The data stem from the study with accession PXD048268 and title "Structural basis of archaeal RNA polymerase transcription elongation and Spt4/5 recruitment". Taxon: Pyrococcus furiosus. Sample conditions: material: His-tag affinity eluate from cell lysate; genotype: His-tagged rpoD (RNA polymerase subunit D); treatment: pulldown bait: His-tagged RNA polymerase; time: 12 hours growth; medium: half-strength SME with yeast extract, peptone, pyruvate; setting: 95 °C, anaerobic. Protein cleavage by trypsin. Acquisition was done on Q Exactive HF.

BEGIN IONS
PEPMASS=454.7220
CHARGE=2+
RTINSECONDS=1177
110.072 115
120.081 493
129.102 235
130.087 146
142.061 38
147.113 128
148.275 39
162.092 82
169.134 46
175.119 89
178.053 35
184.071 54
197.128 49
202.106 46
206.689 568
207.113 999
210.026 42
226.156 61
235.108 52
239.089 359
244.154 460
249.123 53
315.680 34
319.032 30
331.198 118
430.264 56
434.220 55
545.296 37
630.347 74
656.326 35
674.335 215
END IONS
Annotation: y1 +K at 147.113, y3 +SP at 331.198, y4 +V at 430.264, y5 +D at 545.296, y6 +E at 674.335, b2 +SF at 235.108, y1-H2O at 129.102, y1-NH3 at 130.087, y2-H2O at 226.156, y6-H2O at 656.326, a2 at 207.113, imm. F at 120.081
Potential peptides: {"SFEDVSPK": "near certain, 99%"}
Theoretical neutral mass: 907.4287 Da
Error: +0.8 ppm
Share of listed intensity explained: 53%
Backbone bonds with an ion: 5 of 7
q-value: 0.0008
Stretches of unproven order: S1-F2, S6-P7